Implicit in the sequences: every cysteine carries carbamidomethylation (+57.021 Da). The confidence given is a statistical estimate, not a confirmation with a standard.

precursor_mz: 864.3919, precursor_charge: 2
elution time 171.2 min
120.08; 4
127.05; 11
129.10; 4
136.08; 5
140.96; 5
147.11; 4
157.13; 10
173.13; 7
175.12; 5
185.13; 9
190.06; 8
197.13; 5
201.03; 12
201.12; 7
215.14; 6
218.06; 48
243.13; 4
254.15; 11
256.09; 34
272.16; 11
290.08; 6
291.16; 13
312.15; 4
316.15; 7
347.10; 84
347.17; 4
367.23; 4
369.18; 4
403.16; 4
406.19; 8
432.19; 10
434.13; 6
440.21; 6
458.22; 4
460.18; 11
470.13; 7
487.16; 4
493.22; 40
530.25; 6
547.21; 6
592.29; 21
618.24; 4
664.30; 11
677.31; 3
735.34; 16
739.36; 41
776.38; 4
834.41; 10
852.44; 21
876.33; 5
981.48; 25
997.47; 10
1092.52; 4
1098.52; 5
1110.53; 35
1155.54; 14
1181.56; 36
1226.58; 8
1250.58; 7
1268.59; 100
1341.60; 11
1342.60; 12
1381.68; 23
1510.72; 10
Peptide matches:
* GCEISAEEIFVSDGSK	very high, 99%
Mods: only the fixed ones
Precursor error: -1.6 ppm
Precursor neutral mass: 1726.769 Da
Assignments: 147.11 (y1), 291.16 (y3), 406.19 (y4), 493.22 (y5), 592.29 (y6), 739.36 (y7), 852.44 (y8), 981.48 (y9), 1110.53 (y10), 1181.56 (y11), 1268.59 (y12), 1381.68 (y13), 1510.72 (y14), 218.06 (b2), 347.10 (b3), 460.18 (b4), 547.21 (b5), 876.33 (b8), 129.10 (y1-H2O), 1092.52 (y10-H2O), 1250.58 (y12-H2O), 190.06 (a2), 432.19 (a4), 173.13 (int(IS-CO)), 201.12 (int(IS)), 215.14 (int(EI-CO)), 243.13 (int(EI)), 254.15 (int(ISA-H2O)), 272.16 (int(ISA)), 290.08 (int(CE)), 403.16 (int(CEI)), 120.08 (imm. F)

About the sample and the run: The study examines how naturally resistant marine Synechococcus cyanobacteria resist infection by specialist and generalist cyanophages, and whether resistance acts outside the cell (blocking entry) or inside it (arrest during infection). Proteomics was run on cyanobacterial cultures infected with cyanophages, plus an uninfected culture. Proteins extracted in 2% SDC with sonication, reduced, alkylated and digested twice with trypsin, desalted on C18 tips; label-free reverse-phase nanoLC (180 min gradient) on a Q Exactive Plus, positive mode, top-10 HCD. The sample: organism: Synechococcus; treatment: cyanophage infection. Protease for the digest: trypsin. The peptide ions were fragmented by HCD.